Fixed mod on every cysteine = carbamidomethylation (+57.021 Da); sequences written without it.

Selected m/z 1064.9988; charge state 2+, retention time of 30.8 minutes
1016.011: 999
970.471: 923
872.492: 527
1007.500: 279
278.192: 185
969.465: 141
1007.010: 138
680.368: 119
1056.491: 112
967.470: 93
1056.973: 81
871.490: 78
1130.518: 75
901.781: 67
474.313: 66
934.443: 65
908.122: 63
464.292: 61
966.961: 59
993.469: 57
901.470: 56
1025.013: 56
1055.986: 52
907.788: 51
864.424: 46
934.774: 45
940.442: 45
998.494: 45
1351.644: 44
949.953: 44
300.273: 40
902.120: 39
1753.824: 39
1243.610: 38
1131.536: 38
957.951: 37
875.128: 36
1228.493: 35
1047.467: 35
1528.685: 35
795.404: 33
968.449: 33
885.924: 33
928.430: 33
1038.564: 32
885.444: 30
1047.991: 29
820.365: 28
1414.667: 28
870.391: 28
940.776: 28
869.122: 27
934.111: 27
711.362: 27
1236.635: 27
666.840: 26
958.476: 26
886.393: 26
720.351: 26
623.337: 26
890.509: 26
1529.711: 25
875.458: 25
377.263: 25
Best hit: K[+4.0251]EIQNGNLHES[+79.9663]DSESVPR[+6.0201] (99%)
Modifications: a SILAC label on K1, phosphorylation on S11 and a heavy SILAC label on R18; Elemental formula: C77[13C]6H132[2H]4N27O36P; Intensity explained: 36%; Residues the ladder does not order: K1-L8, E10-S11, S13-E14, P17-R18
Fragment ions: 278.192 is y2+ | 377.263 is y3+ | 464.292 is y4+ | 680.368 is y6+ | 795.404 is y7+ | 864.424 is y8-H3PO4+ | 949.953 is y17-H3PO4++ | 993.469 is y9-H3PO4+ | 1016.011 is p-H3PO4++ | 1038.564 is b9+ | 1055.986 is p-H2O++ | 1056.491 is p-NH3++ | 1130.518 is y10-H3PO4+ | 1228.493 is y10+ | 1236.635 is b11-H3PO4+ | 1243.610 is y11-H3PO4+ | 1351.644 is b12-H3PO4+ | 1414.667 is y13-H3PO4+ | 1753.824 is b16-H3PO4+

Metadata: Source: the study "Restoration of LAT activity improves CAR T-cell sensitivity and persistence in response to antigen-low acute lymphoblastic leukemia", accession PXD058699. The sample analysed here came from Homo sapiens. Sample conditions: strain: Jurkat (CD22BBz CAR clone) co-incubated with NALM6; material: cells; time: 15 min co-incubation; extract: phosphopeptides (TiO2 and Fe-NTA enrichment); fraction: high pH fraction 5. The proteins had been digested by trypsin. The spectra come from Q Exactive HF-X, and fragmentation was by HCD.